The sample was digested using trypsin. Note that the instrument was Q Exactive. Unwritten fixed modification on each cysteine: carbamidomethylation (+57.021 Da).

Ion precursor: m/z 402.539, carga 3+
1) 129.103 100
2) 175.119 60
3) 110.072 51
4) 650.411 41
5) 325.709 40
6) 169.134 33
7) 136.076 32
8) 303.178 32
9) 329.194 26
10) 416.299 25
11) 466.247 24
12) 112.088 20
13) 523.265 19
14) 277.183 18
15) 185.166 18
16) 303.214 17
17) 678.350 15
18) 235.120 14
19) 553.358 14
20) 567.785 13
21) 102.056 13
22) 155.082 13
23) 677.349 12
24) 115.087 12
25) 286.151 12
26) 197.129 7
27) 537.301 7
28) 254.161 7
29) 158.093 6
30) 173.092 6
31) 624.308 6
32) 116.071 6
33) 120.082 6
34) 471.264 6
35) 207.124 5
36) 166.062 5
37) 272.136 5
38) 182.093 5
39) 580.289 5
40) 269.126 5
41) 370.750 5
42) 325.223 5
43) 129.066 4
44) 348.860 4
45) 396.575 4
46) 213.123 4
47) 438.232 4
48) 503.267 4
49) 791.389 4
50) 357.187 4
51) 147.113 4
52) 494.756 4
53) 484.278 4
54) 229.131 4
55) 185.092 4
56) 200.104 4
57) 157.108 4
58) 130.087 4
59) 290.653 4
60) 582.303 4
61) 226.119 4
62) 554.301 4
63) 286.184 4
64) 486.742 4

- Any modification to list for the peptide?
  No, nothing to report.

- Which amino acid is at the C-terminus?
  Arginine (R).

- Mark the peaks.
  175.119,y1
303.178,y3
466.247,y4
523.265,y5
624.308,y6
503.267,y9(2+)
567.785,y10(2+)
357.187,b3
582.303,b5
157.108,y1-H2O
158.093,y1-NH3
229.131,y2-NH3
286.151,y3-NH3
494.756,y9-NH3(2+)
173.092,a2
329.194,a3
102.056,immonium E
112.088,immonium R-NH3
136.076,immonium Y

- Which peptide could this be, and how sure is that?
  AERPQTGYGAR
Probability correct: 99%

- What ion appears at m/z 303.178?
  Peak m/z 303.178 -> y3: the last 3 residues (GAR), charge 1+.

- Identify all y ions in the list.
  y1, y3, y4, y5, y6, y9 and y10.